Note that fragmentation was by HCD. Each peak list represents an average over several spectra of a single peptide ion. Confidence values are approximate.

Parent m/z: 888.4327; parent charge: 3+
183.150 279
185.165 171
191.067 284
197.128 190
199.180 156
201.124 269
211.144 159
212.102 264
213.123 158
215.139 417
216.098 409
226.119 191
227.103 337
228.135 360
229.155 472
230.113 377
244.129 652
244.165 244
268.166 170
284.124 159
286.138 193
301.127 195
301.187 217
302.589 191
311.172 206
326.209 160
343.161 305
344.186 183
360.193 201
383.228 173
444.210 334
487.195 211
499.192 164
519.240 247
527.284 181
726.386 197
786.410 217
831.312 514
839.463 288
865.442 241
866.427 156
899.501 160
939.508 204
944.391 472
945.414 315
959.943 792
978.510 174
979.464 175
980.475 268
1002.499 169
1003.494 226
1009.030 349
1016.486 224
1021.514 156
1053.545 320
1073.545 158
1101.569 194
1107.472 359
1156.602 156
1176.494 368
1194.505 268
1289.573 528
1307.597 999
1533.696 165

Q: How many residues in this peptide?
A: Number of residues: 25.

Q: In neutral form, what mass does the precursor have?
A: 2662.276 Da, found by subtracting 1.00728 from the m/z and multiplying the difference by 3.

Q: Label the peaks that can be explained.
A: {"191.07": "y2", "519.24": "y6", "1002.50": "y11", "301.13": "b2", "487.20": "b4", "831.31": "b7", "944.39": "b8", "1107.47": "b9", "1194.51": "b10", "1307.60": "b11", "1533.70": "b13", "959.94": "b17++", "1016.49": "b18++", "286.14": "y3-H2O", "343.16": "y4-H2O", "726.39": "y15-H2O++", "1176.49": "b10-H2O", "1289.57": "b11-H2O", "216.10": "internal TGG", "228.14": "internal GGL"}

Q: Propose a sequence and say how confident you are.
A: {"HYADTQDLYSLPEKAADIITGGLDG": "99%"}